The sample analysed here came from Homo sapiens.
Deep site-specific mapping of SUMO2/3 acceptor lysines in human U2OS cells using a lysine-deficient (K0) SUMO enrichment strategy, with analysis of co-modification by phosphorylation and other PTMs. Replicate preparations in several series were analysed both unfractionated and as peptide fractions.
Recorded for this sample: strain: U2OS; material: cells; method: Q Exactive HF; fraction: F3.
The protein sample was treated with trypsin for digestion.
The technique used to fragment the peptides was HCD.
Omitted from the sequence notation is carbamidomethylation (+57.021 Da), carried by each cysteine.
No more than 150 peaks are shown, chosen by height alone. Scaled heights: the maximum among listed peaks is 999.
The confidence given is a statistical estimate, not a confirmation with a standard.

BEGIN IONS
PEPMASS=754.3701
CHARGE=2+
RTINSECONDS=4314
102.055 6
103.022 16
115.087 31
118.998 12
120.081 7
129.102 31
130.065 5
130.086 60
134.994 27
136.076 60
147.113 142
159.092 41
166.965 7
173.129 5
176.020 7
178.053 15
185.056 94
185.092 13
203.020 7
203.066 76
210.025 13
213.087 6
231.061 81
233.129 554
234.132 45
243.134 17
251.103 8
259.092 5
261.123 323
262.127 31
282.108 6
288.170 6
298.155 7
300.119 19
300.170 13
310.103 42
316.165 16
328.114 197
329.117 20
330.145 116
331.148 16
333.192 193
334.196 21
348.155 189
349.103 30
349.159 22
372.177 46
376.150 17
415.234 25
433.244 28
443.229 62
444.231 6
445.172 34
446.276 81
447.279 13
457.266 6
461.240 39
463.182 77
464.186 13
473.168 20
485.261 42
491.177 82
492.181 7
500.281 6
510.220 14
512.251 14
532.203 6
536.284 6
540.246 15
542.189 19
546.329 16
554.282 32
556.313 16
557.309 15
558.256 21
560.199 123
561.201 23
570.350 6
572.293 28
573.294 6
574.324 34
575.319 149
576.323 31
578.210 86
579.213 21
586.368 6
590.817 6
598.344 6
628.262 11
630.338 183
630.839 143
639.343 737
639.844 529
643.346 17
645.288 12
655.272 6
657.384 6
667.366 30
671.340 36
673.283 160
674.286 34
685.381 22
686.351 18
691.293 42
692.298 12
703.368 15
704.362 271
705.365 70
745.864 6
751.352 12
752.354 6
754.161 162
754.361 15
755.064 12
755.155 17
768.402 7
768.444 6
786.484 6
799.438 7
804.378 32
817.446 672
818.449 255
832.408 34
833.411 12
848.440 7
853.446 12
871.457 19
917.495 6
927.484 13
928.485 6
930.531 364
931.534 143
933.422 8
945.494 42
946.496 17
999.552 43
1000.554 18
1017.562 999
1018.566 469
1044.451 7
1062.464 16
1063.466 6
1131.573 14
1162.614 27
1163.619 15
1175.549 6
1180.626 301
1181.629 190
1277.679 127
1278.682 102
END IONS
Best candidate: DDPYSILEELWK, probability 99%
Molecular formula: C70H102N14O23; Error: +0.9 ppm; Intensity explained: 89%; Bonds covered: 10 of 11; Order not shown by the fragments: none
Explained peaks:
102.055 → E immonium
129.102 → y1-H2O
130.086 → y1-NH3
136.076 → Y immonium
147.113 → y1
159.092 → W immonium
185.092 → int(DP-CO)
203.066 → a2
213.087 → int(DP)
231.061 → b2
233.129 → int(PY-CO)
234.132 → int(PY-CO)+i
243.134 → int(LE)
251.103 → int(YS)
259.092 → int(EE)
261.123 → int(PY)
262.127 → int(PY)+i
300.119 → a3
300.170 → int(LW)
310.103 → b3-H2O
316.165 → y2-NH3
328.114 → b3
329.117 → b3+i
330.145 → int(PYS-H2O)
331.148 → int(PYS-H2O)+i
333.192 → y2
334.196 → y2+i
348.155 → int(PYS)
349.159 → int(PYS)+i
372.177 → int(LEE)
376.150 → int(DPY)
446.276 → y3
447.279 → y3+i
461.240 → int(PYSI)
463.182 → a4
464.186 → a4+i
473.168 → b4-H2O
485.261 → int(ILEE)
491.177 → b4
492.181 → b4+i
500.281 → y8-H2O(2+)
557.309 → y4-H2O
558.256 → int(EELW)
560.199 → b5-H2O
561.201 → b5-H2O+i
574.324 → int(PYSIL)
575.319 → y4
576.323 → y4+i
578.210 → b5
579.213 → b5+i
590.817 → y9(2+)
630.338 → y10-H2O(2+)
630.839 → y10-H2O(2+)+i
639.343 → y10(2+)
639.844 → y10(2+)+i
673.283 → b6-H2O
674.286 → b6-H2O+i
686.351 → y5-H2O
691.293 → b6
692.298 → b6+i
703.368 → int(PYSILE)
704.362 → y5
705.365 → y5+i
745.864 → p-NH3(2+)
799.438 → y6-H2O
804.378 → b7
817.446 → y6
818.449 → y6+i
930.531 → y7
931.534 → y7+i
933.422 → b8
999.552 → y8-H2O
1000.554 → y8-H2O+i
1017.562 → y8
1018.566 → y8+i
1044.451 → b9-H2O
1062.464 → b9
1063.466 → b9+i
1162.614 → y9-H2O
1163.619 → y9-H2O+i
1175.549 → b10
1180.626 → y9
1181.629 → y9+i
1277.679 → y10
1278.682 → y10+i